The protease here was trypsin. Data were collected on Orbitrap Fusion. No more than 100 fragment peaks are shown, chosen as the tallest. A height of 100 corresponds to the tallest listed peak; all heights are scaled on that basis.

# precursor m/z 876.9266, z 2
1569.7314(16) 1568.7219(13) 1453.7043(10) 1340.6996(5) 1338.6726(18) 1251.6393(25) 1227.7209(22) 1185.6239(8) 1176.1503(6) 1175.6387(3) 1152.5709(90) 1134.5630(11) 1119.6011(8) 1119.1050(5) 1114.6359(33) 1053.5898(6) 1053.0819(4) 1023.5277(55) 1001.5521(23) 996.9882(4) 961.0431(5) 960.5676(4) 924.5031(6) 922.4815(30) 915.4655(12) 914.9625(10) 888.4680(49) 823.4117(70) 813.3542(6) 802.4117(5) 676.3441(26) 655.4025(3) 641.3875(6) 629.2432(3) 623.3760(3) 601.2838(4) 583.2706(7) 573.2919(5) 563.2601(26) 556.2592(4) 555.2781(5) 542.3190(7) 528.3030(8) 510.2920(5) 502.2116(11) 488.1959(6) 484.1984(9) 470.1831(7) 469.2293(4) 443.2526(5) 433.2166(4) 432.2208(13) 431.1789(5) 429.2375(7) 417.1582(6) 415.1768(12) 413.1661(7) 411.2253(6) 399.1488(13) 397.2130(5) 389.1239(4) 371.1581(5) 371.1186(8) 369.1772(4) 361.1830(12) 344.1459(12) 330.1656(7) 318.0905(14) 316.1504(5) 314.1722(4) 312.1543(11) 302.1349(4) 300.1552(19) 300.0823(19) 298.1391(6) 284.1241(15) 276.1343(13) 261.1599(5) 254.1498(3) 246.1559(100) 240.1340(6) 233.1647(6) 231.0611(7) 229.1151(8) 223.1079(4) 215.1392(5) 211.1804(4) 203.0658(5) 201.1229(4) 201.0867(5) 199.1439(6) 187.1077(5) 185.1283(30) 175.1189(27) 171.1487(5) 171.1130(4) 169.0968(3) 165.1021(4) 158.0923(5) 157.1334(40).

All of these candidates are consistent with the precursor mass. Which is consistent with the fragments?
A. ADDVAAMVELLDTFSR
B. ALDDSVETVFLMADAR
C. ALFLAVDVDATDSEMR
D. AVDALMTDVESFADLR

Candidate B, ALDDSVETVFLMADAR. Matched b and y fragment ions: 1 for A, 18 for B, 3 for C and 3 for D.

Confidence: confident
Identified fragments: 246.16 -> y2+, 1152.57 -> y10+, 823.41 -> y7+, 1023.53 -> y9+, 157.13 -> a2+, 185.13 -> b2+, 922.48 -> y8+, 175.12 -> y1+, 676.34 -> y6+, 563.26 -> y5+, 1251.64 -> y11+, 300.08 -> internal DDS-H2O, 300.16 -> b3+, 1338.67 -> y12+, 1569.73 -> y14+ 13C, 284.12 -> internal DSV-H2O, 318.09 -> internal DDS, 1568.72 -> y14+, 432.22 -> y4+, 361.18 -> y3+, 344.15 -> internal LDD, 312.15 -> internal VET-H2O, 1134.56 -> y10-H2O+, 502.21 -> b5+, 1453.70 -> y13+, 484.20 -> b5-H2O+, 583.27 -> b6-H2O+, 231.06 -> internal DD, 429.24 -> internal VETV, 330.17 -> internal VET, 233.16 -> internal FL-CO, 298.14 -> internal SVE-H2O, 417.16 -> internal DDSV, 813.35 -> b8-H2O+, 187.11 -> internal SV, 316.15 -> internal SVE, 431.18 -> internal LDDS, 203.07 -> internal DS, 261.16 -> internal FL, 158.09 -> y1-NH3+, 201.12 -> internal TV, 302.13 -> internal DSV, 601.28 -> b6+, 169.10 -> internal SV-H2O